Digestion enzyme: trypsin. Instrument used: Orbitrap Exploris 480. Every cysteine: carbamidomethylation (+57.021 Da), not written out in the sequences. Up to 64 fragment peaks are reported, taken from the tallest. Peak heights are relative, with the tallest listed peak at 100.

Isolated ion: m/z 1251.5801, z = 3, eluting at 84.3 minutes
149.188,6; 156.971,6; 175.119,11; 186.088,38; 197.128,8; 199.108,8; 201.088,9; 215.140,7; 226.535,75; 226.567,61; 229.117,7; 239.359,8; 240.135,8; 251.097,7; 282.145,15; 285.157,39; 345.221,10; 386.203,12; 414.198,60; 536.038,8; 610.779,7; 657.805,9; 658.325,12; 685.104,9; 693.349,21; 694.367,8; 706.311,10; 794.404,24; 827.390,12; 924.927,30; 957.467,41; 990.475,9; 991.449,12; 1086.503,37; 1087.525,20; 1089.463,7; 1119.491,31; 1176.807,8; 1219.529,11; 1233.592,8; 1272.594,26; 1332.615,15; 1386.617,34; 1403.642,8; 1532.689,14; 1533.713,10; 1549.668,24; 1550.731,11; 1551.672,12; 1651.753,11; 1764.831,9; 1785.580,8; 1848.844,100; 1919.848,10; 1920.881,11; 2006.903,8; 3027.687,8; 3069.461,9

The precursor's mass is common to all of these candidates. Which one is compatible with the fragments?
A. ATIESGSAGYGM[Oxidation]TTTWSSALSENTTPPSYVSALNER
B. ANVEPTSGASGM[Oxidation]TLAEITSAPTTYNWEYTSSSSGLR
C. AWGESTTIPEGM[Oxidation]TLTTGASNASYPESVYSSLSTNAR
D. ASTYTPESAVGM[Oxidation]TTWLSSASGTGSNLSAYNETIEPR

Candidate B: ANVEPTSGASGM[Oxidation]TLAEITSAPTTYNWEYTSSSSGLR. b and y ions that find a matching peak: 2 for A, 21 for B, 1 for C and 2 for D.

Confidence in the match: 99%
Interpreted peaks: 175.119 -> y1 | 186.088 -> b2 | 197.128 -> internal TL-H2O | 199.108 -> internal PT | 201.088 -> internal AE | 215.140 -> internal TL | 229.117 -> internal VE | 285.157 -> b3 | 345.221 -> y3 | 386.203 -> a4 | 414.198 -> b4 | 693.349 -> y7 | 794.404 -> y8 | 827.390 -> b9 | 924.927 -> y16^2+ | 957.467 -> y9 | 1086.503 -> y10 | 1219.529 -> b13 | 1272.594 -> y11 | 1332.615 -> b14 | 1386.617 -> y12 | 1403.642 -> b15 | 1532.689 -> b16 | 1549.668 -> y13 | 1848.844 -> y16 | 1919.848 -> y17 | 2006.903 -> y18